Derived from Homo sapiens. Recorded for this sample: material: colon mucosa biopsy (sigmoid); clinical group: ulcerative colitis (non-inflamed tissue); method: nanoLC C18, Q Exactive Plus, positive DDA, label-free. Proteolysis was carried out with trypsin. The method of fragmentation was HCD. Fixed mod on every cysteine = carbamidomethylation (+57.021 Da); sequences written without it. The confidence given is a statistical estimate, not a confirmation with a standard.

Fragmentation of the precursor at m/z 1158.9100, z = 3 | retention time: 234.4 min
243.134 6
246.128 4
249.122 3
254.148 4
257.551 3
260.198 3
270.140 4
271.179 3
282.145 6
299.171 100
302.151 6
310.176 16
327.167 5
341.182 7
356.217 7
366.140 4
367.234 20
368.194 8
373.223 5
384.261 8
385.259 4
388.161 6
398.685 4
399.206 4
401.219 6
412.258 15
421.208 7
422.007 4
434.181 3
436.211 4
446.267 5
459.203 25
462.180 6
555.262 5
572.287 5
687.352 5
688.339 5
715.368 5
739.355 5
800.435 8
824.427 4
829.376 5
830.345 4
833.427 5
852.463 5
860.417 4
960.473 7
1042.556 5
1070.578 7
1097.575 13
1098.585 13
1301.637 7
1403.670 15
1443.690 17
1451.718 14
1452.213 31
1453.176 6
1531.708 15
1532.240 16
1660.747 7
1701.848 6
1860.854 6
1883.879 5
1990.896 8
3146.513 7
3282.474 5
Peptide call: LNAICPGFVN(+0.98)TAILESIEKEENMGQYIEYK
Reliability: 0.80
Alternatives: LNAICPGFVNTAILESIEKEENMGQYIEYK via the M+1 peak (0.10)
Taxon: Homo sapiens
Explained peaks for the first candidate: 243.134: internal LE; 271.179: a3; 282.145: b3-NH3; 299.171: b3; 302.151: internal PGF; 310.176: y2; 356.217: internal ILE; 384.261: a4; 401.219: internal PGFV; 412.258: b4; 421.208: y3-H2O; 459.203: internal NAIC; 462.180: internal CPGF; 555.262: b5-NH3; 572.287: b5; 715.368: y5; 1301.637: y22 2+; 1403.670: y24 2+; 1443.690: y25-NH3 2+; 1452.213: y25 2+; 1453.176: b26-H2O 2+; 1531.708: y12; 1532.240: y26 2+; 1660.747: y13; 1701.848: b16; 1860.854: y15